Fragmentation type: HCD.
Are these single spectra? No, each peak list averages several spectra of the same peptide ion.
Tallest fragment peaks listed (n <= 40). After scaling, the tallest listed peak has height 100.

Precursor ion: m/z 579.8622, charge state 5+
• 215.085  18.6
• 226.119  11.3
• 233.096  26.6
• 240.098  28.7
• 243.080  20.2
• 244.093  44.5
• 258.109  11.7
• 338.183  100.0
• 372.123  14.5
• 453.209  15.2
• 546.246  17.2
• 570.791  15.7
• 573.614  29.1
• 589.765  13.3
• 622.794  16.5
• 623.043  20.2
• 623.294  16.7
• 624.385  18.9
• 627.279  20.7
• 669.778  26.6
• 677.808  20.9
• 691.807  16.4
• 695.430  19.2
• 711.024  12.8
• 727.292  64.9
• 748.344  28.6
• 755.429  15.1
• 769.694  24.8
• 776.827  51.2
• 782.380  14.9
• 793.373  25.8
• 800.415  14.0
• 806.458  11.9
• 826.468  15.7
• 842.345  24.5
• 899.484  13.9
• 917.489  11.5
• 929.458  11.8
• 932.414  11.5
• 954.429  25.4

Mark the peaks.
m/z 338.183: y2
m/z 727.292: y12++
m/z 776.827: y13++
m/z 240.098: EQ-H2O internal
m/z 669.778: y11++
m/z 233.096: a2
m/z 793.373: y21+++
m/z 954.429: y8
m/z 769.694: y20+++
m/z 842.345: y14++
m/z 243.080: b2-H2O
m/z 546.246: y9++
m/z 453.209: y3
m/z 782.380: y6
m/z 372.123: b3-H2O
m/z 589.765: y10++
m/z 258.109: EQ internal

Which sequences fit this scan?
EMEQAGLRPSLMVDC[Carbamidomethyl]SHGN[Deamidated]SNKDYR
Conf.: very likely, 90%
Not ruled out: EMEQAGLRPSLMVDC[Carbamidomethyl]SHGNSN[Deamidated]KDYR [long shot, 5%]

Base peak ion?
Peak at m/z 338.183, assigned y2: the last 2 residues (YR), charge 1+.

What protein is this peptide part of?
Phospho-2-dehydro-3-deoxyheptonate aldolase, Tyr-sensitive (aroF, P00888), residues 253 to 277.

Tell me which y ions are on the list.
y2, y3, y6, y8, y9, y10, y11, y12, y13, y14, y20 and y21.

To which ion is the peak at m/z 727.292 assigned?
m/z 727.292 = y12++; the last 12 residues (DCSHGNSNKDYR), charge 2+.